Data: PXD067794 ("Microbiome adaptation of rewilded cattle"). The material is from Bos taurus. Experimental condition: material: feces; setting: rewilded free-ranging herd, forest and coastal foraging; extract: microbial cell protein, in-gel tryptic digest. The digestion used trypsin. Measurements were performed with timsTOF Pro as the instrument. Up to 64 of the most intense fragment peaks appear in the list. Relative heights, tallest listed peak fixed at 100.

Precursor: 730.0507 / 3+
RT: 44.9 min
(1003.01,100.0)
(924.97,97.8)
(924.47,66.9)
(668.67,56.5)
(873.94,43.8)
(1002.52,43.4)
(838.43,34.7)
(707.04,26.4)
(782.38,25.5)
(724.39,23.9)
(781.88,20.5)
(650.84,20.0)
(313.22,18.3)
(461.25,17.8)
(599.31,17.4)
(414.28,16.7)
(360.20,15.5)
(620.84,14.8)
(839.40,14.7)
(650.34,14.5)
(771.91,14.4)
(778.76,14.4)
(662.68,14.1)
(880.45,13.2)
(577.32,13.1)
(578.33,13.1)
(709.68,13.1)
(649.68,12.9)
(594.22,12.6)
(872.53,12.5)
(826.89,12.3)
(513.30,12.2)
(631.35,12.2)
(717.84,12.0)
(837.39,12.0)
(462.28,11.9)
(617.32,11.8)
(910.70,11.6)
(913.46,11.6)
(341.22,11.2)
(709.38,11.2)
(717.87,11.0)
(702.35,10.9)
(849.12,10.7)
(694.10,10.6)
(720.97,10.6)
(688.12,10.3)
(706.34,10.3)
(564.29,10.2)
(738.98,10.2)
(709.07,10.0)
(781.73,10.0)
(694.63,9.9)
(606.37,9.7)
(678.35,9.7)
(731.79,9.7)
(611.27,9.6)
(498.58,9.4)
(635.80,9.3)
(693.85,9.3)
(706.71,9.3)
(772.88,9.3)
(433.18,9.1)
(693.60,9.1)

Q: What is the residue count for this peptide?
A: 21 amino acid residues.

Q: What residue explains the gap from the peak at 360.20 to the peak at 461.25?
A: The observed gap, 101.05, agrees with the residue mass of threonine (T), 101.05.

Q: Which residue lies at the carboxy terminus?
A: Arginine, R.

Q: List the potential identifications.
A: ALGVTALFDKHSN(deam)TTGITGQR
Conf.: 0.90

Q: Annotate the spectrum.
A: {"y19(2+)+i": 1003.01, "y17(2+)+i": 924.97, "y17(2+)": 924.47, "y19(3+)": 668.67, "y16(2+)": 873.94, "y19(2+)": 1002.52, "y15(2+)": 838.43, "y14(2+)+i": 782.38, "prec-NH3(3+)": 724.39, "y14(2+)": 781.88, "y12(2+)": 650.84, "y4": 461.25, "y3": 360.20, "b12(2+)": 620.84, "b11(2+)": 577.32, "b6": 513.30, "y6": 631.35, "b4": 341.22, "b13(2+)": 678.35, "y14-H2O(2+)": 772.88}